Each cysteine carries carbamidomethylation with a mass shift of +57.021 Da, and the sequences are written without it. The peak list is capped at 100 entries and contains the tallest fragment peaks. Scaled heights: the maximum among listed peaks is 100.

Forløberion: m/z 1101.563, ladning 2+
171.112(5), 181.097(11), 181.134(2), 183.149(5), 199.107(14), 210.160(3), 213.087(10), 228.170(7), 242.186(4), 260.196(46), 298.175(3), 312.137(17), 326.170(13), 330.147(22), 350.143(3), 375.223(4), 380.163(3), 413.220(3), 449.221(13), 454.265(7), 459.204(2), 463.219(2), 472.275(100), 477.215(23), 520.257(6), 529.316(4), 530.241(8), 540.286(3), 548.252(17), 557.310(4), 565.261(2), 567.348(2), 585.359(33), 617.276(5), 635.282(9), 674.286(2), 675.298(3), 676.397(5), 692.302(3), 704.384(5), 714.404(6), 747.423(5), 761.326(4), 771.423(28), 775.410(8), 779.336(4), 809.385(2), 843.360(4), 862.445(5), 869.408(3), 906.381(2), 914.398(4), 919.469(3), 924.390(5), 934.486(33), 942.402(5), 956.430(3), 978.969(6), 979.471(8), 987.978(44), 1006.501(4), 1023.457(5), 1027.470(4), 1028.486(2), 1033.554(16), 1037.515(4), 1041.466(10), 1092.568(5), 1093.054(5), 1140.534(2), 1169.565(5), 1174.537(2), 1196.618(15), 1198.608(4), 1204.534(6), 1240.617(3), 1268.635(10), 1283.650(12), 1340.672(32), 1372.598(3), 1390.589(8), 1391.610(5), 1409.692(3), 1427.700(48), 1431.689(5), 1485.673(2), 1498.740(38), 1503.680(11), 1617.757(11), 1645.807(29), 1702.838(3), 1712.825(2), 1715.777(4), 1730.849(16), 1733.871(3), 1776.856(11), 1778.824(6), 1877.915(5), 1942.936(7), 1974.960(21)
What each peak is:
  260.196 y2
  375.223 y3
  472.275 y4
  585.359 y5
  714.404 y6
  771.423 y7
  934.486 y8
  1033.554 y9
  1196.618 y10
  1283.650 y11
  1340.672 y12
  1427.700 y13
  1498.740 y14
  1645.807 y15
  1776.856 y16
  1974.960 y18
  987.978 y18(2+)
  1037.515 y19(2+)
  228.170 b2
  557.310 b5
  704.384 b6
  775.410 b7
  862.445 b8
  919.469 b9
  1006.501 b10
  1169.565 b11
  1268.635 b12
  1431.689 b13
  1617.757 b15
  809.385 b15(2+)
  1730.849 b16
  1942.936 b18
  242.186 y2-18
  454.265 y4-18
  567.348 y5-18
  1409.692 y13-18
  978.969 y18-18(2+)
  979.471 y18-17(2+)
  210.160 b2-18
  540.286 b5-17
  1712.825 b16-18
  529.316 a5
  747.423 a7
  1702.838 a16
  1093.054 parent-17(2+)
  171.112 internal-PT-28
  181.097 internal-PT-18
  199.107 internal-PT
  213.087 internal-PD
  298.175 internal-VPT
  312.137 internal-PTM-18
  326.170 internal-LPD
  330.147 internal-PTM
  380.163 internal-TMF
  463.219 internal-YGEL
  477.215 internal-PTMF
  548.252 internal-PTMFA
  635.282 internal-PTMFAS
Suggested sequence: KVPTMFASGSYVYGELPDLK (99%)
Modified residues: none
Share of listed intensity explained: 81%
Bond coverage: 17 of 19
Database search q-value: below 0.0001
Measured neutral mass: 2201.111 Da
Stretches of unproven order: P3-T4, L19-K20

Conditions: The sample was taken from Nasonia vitripennis. The protease here was trypsin. The instrument in this experiment was Q Exactive HF.